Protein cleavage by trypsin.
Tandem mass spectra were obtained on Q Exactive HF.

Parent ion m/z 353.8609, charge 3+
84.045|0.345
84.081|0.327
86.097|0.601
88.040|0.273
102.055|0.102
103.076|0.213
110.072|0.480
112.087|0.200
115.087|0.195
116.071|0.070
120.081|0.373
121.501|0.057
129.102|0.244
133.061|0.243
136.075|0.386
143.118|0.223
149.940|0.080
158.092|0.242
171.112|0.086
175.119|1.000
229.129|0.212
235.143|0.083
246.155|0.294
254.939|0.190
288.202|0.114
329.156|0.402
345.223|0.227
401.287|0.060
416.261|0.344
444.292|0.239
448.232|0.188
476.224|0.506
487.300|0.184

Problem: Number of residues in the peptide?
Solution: It has 10 residues.

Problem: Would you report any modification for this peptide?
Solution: No.

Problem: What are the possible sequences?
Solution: GRDFPAAVAR
Confidence in the match: confident, 99%

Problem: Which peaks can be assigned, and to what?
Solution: Imm-D (88.040) | Imm-R-NH3 (112.087) | Imm-F (120.081) | internal-AV-CO (143.118) | y1-NH3 (158.092) | internal-AV (171.112) | y1 (175.119) | y2-NH3 (229.129) | y2 (246.155) | b3 (329.156) | y3 (345.223) | y4 (416.261) | a4 (448.232) | b4 (476.224) | y5 (487.300)